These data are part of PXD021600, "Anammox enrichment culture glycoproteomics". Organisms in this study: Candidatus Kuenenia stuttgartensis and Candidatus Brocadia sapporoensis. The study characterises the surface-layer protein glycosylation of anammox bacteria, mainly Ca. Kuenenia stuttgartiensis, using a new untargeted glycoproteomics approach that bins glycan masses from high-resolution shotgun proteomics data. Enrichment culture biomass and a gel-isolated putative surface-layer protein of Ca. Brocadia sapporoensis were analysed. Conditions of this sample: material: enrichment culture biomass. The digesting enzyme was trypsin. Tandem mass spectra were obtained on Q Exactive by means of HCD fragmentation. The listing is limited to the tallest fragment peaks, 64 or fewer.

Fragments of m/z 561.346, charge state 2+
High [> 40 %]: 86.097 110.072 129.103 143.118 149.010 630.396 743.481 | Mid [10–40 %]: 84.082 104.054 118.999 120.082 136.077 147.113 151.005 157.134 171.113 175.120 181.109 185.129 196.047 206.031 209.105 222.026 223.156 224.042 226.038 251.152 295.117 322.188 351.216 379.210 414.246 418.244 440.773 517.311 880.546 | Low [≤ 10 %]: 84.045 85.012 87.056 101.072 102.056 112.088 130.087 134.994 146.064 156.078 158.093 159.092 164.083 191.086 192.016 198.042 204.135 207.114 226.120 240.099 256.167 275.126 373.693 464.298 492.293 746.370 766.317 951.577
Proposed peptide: AVAHLLVATAR (confidence 99%)
Chemical formula: C50H88N16O13; Calculated mass: 1120.6717 Da; Explained intensity: 55%; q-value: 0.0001; Neutral mass: 1120.677 Da; Order not fixed by the main ion series: A1-V2, A8-A10
Fragment ions: imm. L/I at 86.10; imm. H at 110.07; imm. R-17 at 112.09; a2 at 143.12; y1-17 at 158.09; b2 at 171.11; y1 at 175.12; int(AH-28) at 181.11; int(AH) at 209.11; int(HL-28) at 223.16; int(HL) at 251.15; int(AHL) at 322.19; a4 at 351.22; b4 at 379.21; y4 at 418.24; y8^2 at 440.77; a5 at 464.30; b5 at 492.29; y5 at 517.31; y6 at 630.40; y7 at 743.48; y8 at 880.55; y9 at 951.58